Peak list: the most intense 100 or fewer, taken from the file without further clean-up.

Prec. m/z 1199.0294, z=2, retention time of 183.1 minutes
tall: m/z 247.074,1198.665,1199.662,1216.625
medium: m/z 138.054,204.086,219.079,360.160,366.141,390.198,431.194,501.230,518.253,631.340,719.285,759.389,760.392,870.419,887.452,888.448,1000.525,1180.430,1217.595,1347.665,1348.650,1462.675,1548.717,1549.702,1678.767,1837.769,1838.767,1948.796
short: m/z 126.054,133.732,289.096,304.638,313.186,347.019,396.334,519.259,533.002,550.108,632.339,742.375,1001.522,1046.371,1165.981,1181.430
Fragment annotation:
390.198: y3
518.253: y4
631.340: y5
759.389: y6
887.452: y7
1000.525: y8
1216.625: y10
1347.665: y11
1548.717: y13
1837.769: y15
247.074: b2
360.160: b3
431.194: b4
719.285: b6
1180.430: b10
501.230: y4-17
742.375: y6-17
870.419: y7-17
1948.796: y16-17
219.079: a2
289.096: internal QC(cam)
313.186: internal LAQ
519.259: y4 isotope
632.339: y5 isotope
760.392: y6 isotope
888.448: y7 isotope
1001.522: y8 isotope
1181.430: b10 isotope
1838.767: y15 isotope
Interpretation: DMLAQC(cam)ESNMSELQQLQNEK isolated at M+1 (strong)
Calculated monoisotopic mass: 2395.0454 Da; Protein: Serine/threonine-protein kinase 10 (STK10, O94804); Residues: 868-887; Organism: Homo sapiens; Observed mass: 2396.044 Da (M+1 peak); Order not shown by the fragments: D1-M2, S8-N9, S11-E12, N18-K20

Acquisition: The biological source of the sample is Homo sapiens. Experimental condition: fraction: 10. Peptides were produced with trypsin as the protease. How were the ions fragmented? By HCD.